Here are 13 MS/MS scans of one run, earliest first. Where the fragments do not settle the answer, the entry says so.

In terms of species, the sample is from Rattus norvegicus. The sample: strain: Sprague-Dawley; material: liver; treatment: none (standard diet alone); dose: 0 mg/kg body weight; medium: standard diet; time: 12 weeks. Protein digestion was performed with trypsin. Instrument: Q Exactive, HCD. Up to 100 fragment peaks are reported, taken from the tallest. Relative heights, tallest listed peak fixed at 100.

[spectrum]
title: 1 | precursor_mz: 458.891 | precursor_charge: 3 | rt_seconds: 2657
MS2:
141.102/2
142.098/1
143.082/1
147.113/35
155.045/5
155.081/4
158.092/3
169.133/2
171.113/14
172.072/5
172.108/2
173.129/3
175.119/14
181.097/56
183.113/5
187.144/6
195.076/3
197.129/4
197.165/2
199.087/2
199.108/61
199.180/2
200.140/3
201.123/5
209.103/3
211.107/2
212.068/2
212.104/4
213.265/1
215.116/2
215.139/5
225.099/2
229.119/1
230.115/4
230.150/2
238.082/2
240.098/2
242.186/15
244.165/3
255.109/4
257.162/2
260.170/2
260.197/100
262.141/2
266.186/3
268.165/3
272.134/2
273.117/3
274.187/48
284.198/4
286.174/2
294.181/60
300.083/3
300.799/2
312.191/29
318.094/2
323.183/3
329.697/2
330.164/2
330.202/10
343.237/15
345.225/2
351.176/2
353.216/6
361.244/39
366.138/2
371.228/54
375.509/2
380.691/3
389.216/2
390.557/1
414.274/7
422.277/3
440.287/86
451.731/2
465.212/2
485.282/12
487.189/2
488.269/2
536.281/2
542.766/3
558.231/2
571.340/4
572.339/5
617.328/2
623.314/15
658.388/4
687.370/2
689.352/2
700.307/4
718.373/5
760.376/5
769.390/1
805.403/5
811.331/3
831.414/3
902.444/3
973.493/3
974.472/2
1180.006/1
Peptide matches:
1. GNTQAAAHSFDVR as its M+1 isotope 90%
Explained intensity: 14%; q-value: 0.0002; Protein: Protein odr-4 homolog (Odr4, A0A8I6AVP7); Residues: 242-254
Interpreted peaks:
ion	m/z
y2	274.187
y5	623.314
y1	175.119
b2	172.072
y6	760.376
b2-NH3	155.045
b3-H2O	255.109
y10-NH3++	542.766
y1-NH3	158.092
y6++	380.691
y7	831.414
y9	973.493
y8	902.444
b3	273.117
y8++	451.731
y2-NH3	257.162
y4	536.281
y3	389.216

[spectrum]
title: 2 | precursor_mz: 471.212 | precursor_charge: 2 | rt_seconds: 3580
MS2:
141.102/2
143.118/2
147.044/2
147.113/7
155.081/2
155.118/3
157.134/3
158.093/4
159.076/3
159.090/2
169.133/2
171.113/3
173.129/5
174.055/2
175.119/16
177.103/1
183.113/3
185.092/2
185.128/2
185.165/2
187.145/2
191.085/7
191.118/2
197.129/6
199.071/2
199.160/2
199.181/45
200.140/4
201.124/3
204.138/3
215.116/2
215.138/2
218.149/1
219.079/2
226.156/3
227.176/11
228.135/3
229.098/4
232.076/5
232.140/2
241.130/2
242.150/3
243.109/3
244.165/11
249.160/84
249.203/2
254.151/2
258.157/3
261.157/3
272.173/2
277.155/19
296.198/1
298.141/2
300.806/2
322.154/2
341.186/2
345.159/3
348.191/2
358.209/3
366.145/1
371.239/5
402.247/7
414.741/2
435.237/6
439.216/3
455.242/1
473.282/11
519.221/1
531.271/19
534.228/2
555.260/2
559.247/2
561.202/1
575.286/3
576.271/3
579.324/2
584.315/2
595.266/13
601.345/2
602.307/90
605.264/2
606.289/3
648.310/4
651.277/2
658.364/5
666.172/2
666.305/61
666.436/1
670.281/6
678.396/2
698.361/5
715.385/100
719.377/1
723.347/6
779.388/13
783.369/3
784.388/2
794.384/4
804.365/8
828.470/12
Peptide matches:
1. M(ox)AFW(diox)NPK 40%
Interpreted peaks:
ion	m/z
y2	244.165
y1	147.113
a2	191.085
y5	723.347
y6	794.384
y4	576.271
prec-CH4SO++	439.216
y2-H2O	226.156
y3	358.209
y4-NH3	559.247
b2	219.079
b2-CH4SO	155.081
Imm-W	159.090
y3-NH3	341.186
b3	366.145

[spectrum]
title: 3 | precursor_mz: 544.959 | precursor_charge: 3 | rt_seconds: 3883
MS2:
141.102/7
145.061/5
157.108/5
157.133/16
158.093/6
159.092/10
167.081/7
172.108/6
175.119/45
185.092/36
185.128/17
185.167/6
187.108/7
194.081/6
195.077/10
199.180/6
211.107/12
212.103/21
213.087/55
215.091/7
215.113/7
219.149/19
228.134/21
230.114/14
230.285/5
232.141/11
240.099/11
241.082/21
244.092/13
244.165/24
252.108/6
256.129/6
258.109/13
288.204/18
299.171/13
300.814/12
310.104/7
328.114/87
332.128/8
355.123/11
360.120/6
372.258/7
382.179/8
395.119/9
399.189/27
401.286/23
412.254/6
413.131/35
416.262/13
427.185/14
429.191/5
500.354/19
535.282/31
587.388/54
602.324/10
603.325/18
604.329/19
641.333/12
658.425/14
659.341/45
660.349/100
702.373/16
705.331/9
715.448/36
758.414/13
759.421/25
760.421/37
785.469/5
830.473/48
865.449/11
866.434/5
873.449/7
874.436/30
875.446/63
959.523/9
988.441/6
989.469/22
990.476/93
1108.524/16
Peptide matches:
1. VQALLDQYN(deam)SQKPK 60%
2. VQALLDQYNSQ(deam)KPK 20%
Interpreted peaks, taking the likeliest candidate:
ion	m/z
y11-NH3++	659.341
y2	244.165
b2	228.134
y6	702.373
y9	1108.524
b3	299.171
b2-NH3	211.107
y7	865.449
y3	372.258
b4	412.254

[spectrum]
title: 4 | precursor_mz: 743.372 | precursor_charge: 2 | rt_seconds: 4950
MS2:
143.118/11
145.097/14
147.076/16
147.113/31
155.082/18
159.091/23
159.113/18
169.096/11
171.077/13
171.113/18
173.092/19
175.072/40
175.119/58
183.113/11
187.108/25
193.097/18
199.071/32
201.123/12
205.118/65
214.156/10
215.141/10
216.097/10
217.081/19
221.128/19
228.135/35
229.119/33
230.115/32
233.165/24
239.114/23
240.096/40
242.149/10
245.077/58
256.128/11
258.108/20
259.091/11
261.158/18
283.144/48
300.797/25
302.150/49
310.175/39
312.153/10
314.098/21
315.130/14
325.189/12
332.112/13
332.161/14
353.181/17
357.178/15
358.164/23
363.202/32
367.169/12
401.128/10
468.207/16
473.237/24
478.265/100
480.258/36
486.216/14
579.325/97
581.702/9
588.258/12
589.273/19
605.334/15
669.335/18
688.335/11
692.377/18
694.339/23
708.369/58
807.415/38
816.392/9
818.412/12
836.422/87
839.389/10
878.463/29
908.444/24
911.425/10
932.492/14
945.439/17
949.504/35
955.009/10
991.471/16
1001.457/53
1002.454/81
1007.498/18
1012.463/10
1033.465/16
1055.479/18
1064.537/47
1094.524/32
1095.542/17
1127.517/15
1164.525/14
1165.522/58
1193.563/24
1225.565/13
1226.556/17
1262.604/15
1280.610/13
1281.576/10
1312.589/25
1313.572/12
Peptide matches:
1. HTQLVEQLDESSV as its M+1 isotope 90%
Explained intensity: 25%; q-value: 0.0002; Protein: Semaphorin-4G (Sema4g, A6JHH1); Residues: 825-837
Interpreted peaks:
ion	m/z
b5	579.325
b7	836.422
y2	205.118
b6	708.369
b9	1064.537
b4	480.258
b8	949.504
y2-H2O	187.108
b10	1193.563
b2	239.114
internal LDE	358.164
b11-H2O	1262.604
internal VEQ	357.178
internal EQLD	486.216
b8-NH3	932.492
b11	1280.610
b7-H2O	818.412
b3	367.169

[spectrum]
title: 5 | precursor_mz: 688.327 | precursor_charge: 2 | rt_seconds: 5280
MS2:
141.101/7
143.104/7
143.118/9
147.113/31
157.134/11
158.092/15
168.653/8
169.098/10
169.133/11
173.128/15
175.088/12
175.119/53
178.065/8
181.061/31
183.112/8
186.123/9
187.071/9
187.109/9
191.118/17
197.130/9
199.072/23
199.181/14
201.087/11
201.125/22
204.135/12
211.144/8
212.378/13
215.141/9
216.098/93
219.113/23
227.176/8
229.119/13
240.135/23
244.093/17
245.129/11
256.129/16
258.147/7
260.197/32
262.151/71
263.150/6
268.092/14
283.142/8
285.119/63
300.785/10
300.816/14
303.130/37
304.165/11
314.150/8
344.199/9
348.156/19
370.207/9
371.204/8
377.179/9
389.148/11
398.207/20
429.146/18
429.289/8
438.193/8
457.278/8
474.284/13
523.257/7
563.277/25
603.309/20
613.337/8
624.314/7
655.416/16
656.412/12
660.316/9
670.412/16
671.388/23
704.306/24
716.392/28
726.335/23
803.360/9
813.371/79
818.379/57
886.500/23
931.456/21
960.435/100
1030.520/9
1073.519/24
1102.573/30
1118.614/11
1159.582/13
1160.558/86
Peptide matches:
1. SQSLFSYSVN(deam)SR 99%
Explained intensity: 47%; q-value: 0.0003
Interpreted peaks:
ion	m/z
y8	960.435
b2	216.098
y10	1160.558
b7	813.371
y2	262.151
b3-H2O	285.119
y1	175.119
b3	303.130
b5	563.277
y9	1073.519
b2-NH3	199.072
y6	726.335
internal SL	201.125
b4-H2O	398.207
y1-NH3	158.092
internal SL-CO	173.128
y2-NH3	245.129
internal SV-H2O	169.098
y3	377.179
internal SV	187.109
internal SL-H2O	183.112

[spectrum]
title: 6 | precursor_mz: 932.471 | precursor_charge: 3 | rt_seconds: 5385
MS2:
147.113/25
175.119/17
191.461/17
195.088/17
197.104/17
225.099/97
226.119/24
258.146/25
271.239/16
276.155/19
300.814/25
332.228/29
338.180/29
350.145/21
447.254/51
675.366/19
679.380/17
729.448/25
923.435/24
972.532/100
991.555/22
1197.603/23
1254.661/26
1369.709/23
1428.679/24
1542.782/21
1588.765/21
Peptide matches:
1. SHIEVIHGYATFADGPQPTVEVN(deam)GKK 90%
Explained intensity: 61%; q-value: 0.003; Protein: Glutathione reductase (Gsr, A0A8I6A0A3); Residues: 145-170
Interpreted peaks:
ion	m/z
y9	972.532
b2	225.099
y4	447.254
b3	338.180
y3	332.228
y12	1254.661
y1	147.113
internal PQ	226.119
y13	1369.709
y6	675.366
a2	197.104
internal HG	195.088
b6	679.380

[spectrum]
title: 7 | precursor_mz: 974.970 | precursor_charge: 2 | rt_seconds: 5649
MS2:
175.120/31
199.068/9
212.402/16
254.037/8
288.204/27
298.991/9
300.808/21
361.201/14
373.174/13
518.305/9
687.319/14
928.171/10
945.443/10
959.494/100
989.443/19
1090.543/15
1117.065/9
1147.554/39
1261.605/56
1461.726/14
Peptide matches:
1. KDENSINGMPNMTVELR as its M+1 isotope 99%
Explained intensity: 71%; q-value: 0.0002; Protein: Glycogen debranching enzyme (Agl, A6HVA9); Residues: 791-807
Interpreted peaks:
ion	m/z
y8	959.494
y11	1261.605
y10	1147.554
y1	175.120
y2	288.204
b9	989.443
y9	1090.543
y13	1461.726
b3	373.174

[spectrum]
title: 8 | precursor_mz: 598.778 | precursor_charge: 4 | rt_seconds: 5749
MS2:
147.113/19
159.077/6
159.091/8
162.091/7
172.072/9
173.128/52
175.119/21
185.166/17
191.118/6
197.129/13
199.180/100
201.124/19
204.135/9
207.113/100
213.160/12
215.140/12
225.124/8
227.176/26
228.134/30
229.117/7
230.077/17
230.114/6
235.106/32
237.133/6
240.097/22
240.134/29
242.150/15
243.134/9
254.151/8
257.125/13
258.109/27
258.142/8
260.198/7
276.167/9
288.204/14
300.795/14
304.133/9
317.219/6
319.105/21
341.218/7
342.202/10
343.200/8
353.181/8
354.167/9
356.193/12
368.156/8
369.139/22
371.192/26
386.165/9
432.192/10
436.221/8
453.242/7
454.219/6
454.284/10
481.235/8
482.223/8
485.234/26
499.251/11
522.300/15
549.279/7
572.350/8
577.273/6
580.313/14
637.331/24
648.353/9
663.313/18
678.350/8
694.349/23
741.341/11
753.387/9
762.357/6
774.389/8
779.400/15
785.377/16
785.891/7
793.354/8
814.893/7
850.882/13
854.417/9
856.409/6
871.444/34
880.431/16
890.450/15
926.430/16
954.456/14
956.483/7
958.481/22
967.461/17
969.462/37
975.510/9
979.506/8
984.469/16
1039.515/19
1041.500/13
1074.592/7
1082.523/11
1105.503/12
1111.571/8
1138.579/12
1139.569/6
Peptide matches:
1. YASIEKN(deam)GEFFM(ox)SPHDFVTR 90%
Explained intensity: 21%; Protein: Electrogenic aspartate/glutamate antiporter SLC25A13, mitochondrial (Slc25a13, F1LZW6); Residues: 24-43
Interpreted peaks:
ion	m/z
a2	207.113
y7	871.444
b2	235.106
y5	637.331
y8	958.481
y1	175.119
y4	522.300
y14++	850.882
y9	1105.503
b3-H2O	304.133
y2	276.167
y7-NH3	854.417
y13++	793.354
y7++	436.221
y6	774.389

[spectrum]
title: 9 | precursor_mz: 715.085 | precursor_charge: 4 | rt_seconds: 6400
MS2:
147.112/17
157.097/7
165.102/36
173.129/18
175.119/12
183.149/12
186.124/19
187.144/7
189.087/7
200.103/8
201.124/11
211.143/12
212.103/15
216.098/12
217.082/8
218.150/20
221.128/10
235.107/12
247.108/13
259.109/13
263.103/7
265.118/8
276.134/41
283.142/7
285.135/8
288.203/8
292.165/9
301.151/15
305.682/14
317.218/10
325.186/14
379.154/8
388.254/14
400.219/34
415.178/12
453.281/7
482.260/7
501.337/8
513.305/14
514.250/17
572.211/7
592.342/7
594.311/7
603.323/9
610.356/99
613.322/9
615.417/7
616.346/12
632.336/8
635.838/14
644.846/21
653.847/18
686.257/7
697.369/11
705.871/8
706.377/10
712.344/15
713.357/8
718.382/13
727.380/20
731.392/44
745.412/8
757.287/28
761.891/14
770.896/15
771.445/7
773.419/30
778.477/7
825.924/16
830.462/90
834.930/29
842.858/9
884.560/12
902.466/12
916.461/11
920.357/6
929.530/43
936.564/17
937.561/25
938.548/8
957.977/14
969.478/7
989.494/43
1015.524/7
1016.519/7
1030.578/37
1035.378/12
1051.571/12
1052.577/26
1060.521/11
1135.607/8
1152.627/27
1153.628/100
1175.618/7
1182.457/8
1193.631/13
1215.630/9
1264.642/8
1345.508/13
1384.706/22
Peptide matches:
1. GTHM(ox)ENAYDFYKPNLASEYPLVD(-h2o)GK 80%
Interpreted peaks:
ion	m/z
y6	610.356
y9	989.494
y4	400.219
y7	773.419
b7	757.287
y13	1384.706
y2-H2O	186.124
y1	147.112
y3	301.151
y6++	305.682
internal PNL	325.186
y5	513.305
b11	1345.508
b9	1035.378
y8	902.466
y10	1060.521
b14++	842.858
b10	1182.457
b7++	379.154
y3-H2O	283.142
b5	572.211
y17++	969.478
internal KPNL	453.281
y6-H2O	592.342
b6	686.257
b8	920.357

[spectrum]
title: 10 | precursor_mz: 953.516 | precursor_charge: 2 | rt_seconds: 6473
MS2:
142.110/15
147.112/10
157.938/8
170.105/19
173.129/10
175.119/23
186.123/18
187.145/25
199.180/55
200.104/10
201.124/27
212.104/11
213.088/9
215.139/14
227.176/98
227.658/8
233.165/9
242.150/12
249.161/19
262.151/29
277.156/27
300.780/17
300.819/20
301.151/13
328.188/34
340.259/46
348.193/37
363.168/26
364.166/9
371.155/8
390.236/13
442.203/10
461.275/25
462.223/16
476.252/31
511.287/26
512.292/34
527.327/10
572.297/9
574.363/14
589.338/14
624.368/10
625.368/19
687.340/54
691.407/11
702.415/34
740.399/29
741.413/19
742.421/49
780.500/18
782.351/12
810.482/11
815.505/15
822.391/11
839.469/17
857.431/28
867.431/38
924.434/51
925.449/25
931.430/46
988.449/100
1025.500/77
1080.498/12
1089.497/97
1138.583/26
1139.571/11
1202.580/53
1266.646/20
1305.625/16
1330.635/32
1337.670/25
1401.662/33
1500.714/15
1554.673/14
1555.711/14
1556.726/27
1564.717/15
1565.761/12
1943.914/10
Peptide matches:
1. LIIYAQLTGPM(ox)PQAESR as its M+2 isotope 85%
Explained intensity: 55%; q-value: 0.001
Interpreted peaks:
ion	m/z
y9	988.449
b2	227.176
y10	1089.497
y10-CH4SO	1025.500
a2	199.180
y6	687.340
y11	1202.580
y8	931.430
b3	340.259
y8-CH4SO	867.431
internal IYA	348.193
b6	702.415
y13	1401.662
y12	1330.635
internal IYAQ	476.252
y2	262.151
y11-CH4SO	1138.583
internal YAQ	363.168
y13-CH4SO	1337.670
internal IIYA	461.275
y1	175.119
y12-CH4SO	1266.646
y4	462.223
b7	815.505
y14	1564.717
b5	574.363
internal IIY	390.236

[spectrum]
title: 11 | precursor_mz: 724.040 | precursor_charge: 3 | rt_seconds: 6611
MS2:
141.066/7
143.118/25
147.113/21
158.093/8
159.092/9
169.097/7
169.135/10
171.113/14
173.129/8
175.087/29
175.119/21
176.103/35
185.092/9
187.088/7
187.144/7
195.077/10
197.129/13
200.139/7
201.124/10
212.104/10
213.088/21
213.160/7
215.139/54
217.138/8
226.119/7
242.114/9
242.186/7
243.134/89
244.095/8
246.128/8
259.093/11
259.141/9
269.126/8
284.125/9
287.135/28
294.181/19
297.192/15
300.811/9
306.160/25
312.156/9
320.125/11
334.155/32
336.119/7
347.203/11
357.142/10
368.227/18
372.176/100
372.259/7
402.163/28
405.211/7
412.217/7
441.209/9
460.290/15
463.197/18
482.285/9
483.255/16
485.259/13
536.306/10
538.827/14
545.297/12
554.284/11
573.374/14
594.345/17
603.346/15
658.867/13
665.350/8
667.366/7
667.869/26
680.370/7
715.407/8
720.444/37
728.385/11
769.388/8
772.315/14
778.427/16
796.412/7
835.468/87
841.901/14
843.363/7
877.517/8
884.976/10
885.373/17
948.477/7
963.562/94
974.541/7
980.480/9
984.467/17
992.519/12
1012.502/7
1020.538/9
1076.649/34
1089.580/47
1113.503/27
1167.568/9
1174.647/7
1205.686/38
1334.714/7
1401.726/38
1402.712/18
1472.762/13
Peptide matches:
1. (cam)-TQDPAKAPNTPDVLEIEFK 75%
Interpreted peaks:
ion	m/z
y9	1089.580
y12	1401.726
b2	287.135
b3	402.163
y1	147.113
y2	294.181
y6	778.427
y13	1472.762
y9++	545.297
y4	536.306
y16++	884.976
b9	980.480
a2	259.141
b7	769.388
b2-H2O	269.126
y5	665.350
b18++	1012.502
y3-H2O	405.211

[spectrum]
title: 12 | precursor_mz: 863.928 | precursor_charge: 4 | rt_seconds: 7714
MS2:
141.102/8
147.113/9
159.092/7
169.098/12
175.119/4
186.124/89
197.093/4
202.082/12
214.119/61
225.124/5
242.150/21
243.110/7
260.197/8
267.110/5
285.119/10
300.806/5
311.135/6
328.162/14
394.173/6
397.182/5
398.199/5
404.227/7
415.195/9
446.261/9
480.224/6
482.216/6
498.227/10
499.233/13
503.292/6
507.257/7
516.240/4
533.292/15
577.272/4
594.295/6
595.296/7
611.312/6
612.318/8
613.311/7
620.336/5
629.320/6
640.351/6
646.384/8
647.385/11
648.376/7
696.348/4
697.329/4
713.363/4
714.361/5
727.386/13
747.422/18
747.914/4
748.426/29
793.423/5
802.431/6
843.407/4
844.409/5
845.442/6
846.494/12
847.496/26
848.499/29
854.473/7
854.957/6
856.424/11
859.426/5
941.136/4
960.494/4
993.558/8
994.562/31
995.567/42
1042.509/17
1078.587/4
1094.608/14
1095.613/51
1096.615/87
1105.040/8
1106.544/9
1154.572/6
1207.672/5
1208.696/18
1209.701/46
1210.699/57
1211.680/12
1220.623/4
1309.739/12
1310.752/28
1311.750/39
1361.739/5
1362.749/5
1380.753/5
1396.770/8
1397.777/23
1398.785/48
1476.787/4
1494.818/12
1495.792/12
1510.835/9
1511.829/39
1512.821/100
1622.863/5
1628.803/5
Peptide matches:
1. LQNQM(ox)SGQQLVEQSHVVLC(cam)TLWESHVTQR as its M+1 isotope 85%
Explained intensity: 13%; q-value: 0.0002; Protein: Bifunctional coenzyme A synthase (Coasy, Q5XIA5); Residues: 514-542
Interpreted peaks:
ion	m/z
y5+++	214.119
b2	242.150
y8	1042.509
y6	727.386
y7	856.424
y18++	1105.040
y3	404.227
Imm-W	159.092
y19++	1154.572
y4	503.292
y5	640.351
prec-NH3++++	859.426
y13	1628.803
b2-NH3	225.124
y24+++	941.136
y1	175.119

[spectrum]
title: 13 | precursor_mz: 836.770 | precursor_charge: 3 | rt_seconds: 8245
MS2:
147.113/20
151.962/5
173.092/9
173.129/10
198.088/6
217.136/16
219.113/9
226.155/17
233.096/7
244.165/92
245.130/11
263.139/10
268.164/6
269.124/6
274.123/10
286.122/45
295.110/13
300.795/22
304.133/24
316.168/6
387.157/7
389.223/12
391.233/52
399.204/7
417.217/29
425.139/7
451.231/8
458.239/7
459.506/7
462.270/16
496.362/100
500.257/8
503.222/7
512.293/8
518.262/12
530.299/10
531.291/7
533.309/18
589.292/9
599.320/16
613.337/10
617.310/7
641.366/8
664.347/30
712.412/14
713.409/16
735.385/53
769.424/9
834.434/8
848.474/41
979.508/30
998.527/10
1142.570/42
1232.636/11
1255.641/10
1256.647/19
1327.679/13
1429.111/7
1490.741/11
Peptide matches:
1. ATMLLTVGGTAYAIYMLAMAAFPK as its M+3 isotope 99%
Explained intensity: 70%; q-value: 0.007
Interpreted peaks:
ion	m/z
y2	244.165
y7	735.385
y3	391.233
b3-H2O	286.122
y10	1142.570
y8	848.474
y9	979.508
y6	664.347
b4	417.217
b3	304.133
y1	147.113
y11 M+1	1256.647
y5	533.309
y2-H2O	226.155
y4	462.270
b7-H2O M+1	713.409
internal ML-CO	217.136
b7-H2O	712.412
internal YM	295.110
a4	389.223
internal ML	245.130
b13-H2O	1232.636
b6-H2O	613.337
b5	530.299
b11-H2O	998.527
internal AMA	274.123
y11	1255.641
b8-H2O	769.424
internal AF	219.113
b2	173.092
b5-H2O	512.293
internal TM	233.096
b4-H2O	399.204
internal MLA	316.168